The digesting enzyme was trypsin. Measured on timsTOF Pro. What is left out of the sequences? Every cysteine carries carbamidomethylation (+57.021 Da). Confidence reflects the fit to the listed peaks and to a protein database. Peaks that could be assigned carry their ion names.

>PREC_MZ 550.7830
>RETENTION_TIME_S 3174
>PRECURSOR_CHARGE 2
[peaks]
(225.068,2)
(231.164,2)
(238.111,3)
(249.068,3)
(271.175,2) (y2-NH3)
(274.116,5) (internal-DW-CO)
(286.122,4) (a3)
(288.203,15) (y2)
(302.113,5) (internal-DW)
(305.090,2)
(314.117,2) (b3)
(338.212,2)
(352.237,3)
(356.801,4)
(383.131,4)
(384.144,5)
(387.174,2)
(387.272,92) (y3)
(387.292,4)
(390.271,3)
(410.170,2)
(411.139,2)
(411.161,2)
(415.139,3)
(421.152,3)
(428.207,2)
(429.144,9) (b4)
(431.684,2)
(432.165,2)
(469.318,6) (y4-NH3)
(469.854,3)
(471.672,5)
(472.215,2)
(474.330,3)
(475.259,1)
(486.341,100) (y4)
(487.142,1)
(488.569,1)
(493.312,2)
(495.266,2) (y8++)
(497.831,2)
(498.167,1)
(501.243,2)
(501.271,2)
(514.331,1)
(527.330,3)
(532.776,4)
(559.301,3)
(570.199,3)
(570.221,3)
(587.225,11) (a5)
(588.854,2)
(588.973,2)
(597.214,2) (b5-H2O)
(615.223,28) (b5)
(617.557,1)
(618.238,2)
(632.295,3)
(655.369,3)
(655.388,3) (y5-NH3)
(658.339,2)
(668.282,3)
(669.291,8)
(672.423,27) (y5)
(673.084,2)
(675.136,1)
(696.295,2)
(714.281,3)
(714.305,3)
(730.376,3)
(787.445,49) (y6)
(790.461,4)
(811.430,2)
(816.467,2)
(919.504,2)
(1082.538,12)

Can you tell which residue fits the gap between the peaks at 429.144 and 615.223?
The spacing comes out at 186.079. That corresponds to tryptophan (W), residue mass 186.079.

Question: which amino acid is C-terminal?
Arginine (R).

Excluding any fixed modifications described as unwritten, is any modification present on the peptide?
Yes. The peptide carries the following: cyclisation to pyroglutamate on the N-terminus.

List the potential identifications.
(-17.03)-QAMDWVVLR 99%

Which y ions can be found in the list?
y2, y3, y4, y5, y6 and y8.

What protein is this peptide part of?
Division plane positioning ATPase MipZ (mipZ, A0A0H3CA70), residues 177 to 185.

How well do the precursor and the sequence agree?
The calculated m/z comes out at 550.7815, for an error of +2.7 ppm.

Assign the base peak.
The annotation at m/z 486.341 is y4, which stands for the last 4 residues (VVLR), charge 1+.